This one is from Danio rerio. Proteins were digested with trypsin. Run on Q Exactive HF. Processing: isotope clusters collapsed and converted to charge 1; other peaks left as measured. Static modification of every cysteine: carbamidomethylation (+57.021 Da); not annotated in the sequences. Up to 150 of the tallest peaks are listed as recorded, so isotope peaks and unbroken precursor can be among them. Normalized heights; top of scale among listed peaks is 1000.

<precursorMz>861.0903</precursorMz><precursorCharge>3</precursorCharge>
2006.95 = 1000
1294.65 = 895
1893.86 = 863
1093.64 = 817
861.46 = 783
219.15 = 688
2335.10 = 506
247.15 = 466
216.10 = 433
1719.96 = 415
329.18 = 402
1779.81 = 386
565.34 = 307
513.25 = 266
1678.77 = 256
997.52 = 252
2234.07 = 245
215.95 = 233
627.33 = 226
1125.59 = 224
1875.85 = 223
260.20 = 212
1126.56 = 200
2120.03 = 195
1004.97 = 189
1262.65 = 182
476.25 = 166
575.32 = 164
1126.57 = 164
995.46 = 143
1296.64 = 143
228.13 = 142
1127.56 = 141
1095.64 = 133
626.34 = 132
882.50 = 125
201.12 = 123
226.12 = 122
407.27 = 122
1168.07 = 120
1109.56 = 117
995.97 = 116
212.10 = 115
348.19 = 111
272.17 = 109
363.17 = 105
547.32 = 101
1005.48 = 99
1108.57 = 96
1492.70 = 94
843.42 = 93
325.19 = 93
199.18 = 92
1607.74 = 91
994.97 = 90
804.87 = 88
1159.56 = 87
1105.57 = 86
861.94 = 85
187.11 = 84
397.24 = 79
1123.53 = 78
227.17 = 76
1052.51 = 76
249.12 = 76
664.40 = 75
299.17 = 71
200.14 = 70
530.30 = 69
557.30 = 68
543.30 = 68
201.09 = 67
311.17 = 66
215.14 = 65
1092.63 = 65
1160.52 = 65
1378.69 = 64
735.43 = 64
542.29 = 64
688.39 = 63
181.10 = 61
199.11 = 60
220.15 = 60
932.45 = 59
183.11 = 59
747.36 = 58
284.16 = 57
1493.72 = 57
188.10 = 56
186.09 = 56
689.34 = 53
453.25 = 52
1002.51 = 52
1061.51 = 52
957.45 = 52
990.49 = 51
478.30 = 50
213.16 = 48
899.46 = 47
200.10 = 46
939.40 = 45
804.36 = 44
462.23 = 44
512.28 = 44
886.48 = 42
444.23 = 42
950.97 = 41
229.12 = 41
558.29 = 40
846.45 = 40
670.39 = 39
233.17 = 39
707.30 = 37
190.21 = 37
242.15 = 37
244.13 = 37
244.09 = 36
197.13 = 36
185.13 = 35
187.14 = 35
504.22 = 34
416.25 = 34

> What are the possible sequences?
VFTNLLNTADDDHQDFAVSAFLK (near certain)

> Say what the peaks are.
260.20 is y2 | 407.27 is y3 | 478.30 is y4 | 565.34 is y5 | 664.40 is y6 | 735.43 is y7 | 882.50 is y8 | 997.52 is y9 | 1125.59 is y10 | 1262.65 is y11 | 689.34 is y12^2 | 1492.70 is y13 | 1607.74 is y14 | 804.36 is y14^2 | 1678.77 is y15 | 1779.81 is y16 | 1893.86 is y17 | 2006.95 is y18 | 2120.03 is y19 | 2234.07 is y20 | 2335.10 is y21 | 1168.07 is y21^2 | 247.15 is b2 | 348.19 is b3 | 462.23 is b4 | 575.32 is b5 | 688.39 is b6 | 547.32 is y5-H2O | 1108.57 is y10-NH3 | 1875.85 is y17-H2O | 994.97 is y18-H2O^2 | 995.46 is y18-NH3^2 | 1159.56 is y21-NH3^2 | 444.23 is b4-H2O | 557.30 is b5-H2O | 558.29 is b5-NH3 | 670.39 is b6-H2O | 886.48 is b8-NH3 | 219.15 is a2 | 187.11 is int. VS | 188.10 is int. TN-CO | 199.18 is int. LL-CO | 200.14 is int. NL-CO | 216.10 is int. TN | 227.17 is int. LL | 228.13 is int. NL | 244.09 is int. QD | 249.12 is int. FT | 311.17 is int. TNL-H2O | 329.18 is int. TNL | 363.17 is int. FTN | 476.25 is int. FTNL | 220.15 is a2 iso1